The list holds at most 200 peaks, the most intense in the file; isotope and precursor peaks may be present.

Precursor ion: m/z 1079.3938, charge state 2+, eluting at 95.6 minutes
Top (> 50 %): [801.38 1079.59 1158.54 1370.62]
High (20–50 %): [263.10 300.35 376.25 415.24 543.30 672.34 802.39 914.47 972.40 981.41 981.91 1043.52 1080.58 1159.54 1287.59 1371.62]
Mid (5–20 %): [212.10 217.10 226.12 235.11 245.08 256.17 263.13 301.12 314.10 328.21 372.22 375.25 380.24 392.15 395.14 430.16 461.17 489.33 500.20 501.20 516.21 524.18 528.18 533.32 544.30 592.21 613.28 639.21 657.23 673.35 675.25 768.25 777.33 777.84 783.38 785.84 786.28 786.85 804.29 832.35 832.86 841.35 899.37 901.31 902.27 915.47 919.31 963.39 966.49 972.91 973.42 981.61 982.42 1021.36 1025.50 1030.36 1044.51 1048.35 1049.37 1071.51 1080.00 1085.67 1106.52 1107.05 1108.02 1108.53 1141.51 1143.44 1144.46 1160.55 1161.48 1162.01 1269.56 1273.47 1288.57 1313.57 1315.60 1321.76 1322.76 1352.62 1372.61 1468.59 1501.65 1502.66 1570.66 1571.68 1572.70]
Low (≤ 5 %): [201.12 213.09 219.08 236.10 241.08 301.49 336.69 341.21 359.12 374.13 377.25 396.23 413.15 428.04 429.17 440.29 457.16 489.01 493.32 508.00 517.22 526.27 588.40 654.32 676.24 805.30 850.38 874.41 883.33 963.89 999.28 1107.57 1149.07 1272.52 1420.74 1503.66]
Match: FDES[Phospho]MT[Phospho]EDEIEEQSFR[Label:13C(6)]
Assignment confidence: 99%
Modifications: phosphorylation on S4, phosphorylation on T6 and a heavy SILAC label on R16; Formula: C77[13C]6H124N20O41P2S; Matched intensity: 47%; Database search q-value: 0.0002; Protein: Centrosome-associated protein 350 (CEP350, Q5VT06); Residues: 1610-1625; Organism: Homo sapiens; Order taken from the database: F1-D2, S4-M5, F15-R16
Marked peaks: a(2) = 235.11 | internal DE = 245.08 | b(2) = 263.10 | y(2) = 328.21 | b(3)-H2O = 374.13 | b(3) = 392.15 | y(3) = 415.24 | b(4)-H3PO4 = 461.17 | y(4)-NH3 = 526.27 | y(4) = 543.30 | y(4) 13C = 544.30 | b(5)-H3PO4 = 592.21 | y(5)-H2O = 654.32 | y(5) = 672.34 | y(5) 13C = 673.35 | y(6)-H2O = 783.38 | y(6) = 801.38 | y(6) 13C = 802.39 | b(7)-H3PO4 = 902.27 | y(7) = 914.47 | y(7) 13C = 915.47 | y(8)-H2O = 1025.50 | y(8) = 1043.52 | y(9)-NH3 = 1141.51 | y(9) = 1158.54 | y(9) 13C = 1159.54 | y(9) 13C2 = 1160.55 | y(10)-H2O = 1269.56 | y(10) = 1287.59 | y(11)-H3PO4 = 1370.62 | y(11)-H3PO4 13C = 1371.62 | y(11)-H3PO4 13C2 = 1372.61 | y(11) = 1468.59 | y(12)-H3PO4 = 1501.65 | y(12)-H3PO4 13C = 1502.66 | y(12)-H3PO4 13C2 = 1503.66

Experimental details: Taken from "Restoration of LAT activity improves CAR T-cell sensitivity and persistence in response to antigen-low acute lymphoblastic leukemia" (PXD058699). The sample was sourced from Homo sapiens. Digestion protease: trypsin. Acquired on Q Exactive HF-X with HCD.